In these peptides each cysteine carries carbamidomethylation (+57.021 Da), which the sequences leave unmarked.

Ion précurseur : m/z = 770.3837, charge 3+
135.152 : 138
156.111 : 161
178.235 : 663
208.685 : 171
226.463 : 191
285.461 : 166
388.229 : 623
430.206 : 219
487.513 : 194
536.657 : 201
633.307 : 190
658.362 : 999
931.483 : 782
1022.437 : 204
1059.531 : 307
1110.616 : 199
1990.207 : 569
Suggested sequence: ESNPFGQLYTLQCLGNVVGGR
Probability: 0.60
Peaks accounted for:
m/z 388.229: y4
m/z 658.362: y7
m/z 931.483: y9
m/z 1059.531: y10
m/z 430.206: int PFGQ

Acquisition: Species listed for the study: Spodoptera frugiperda and Trichoplusia ni. Sample details: strain: High Five; material: cells; extract: tryptic peptides, high pH reversed-phase prefractionated; method: MaxQuant Andromeda peak list, HCD FTMS. Protease: trypsin. Note that fragments of known charge are reported as if singly charged.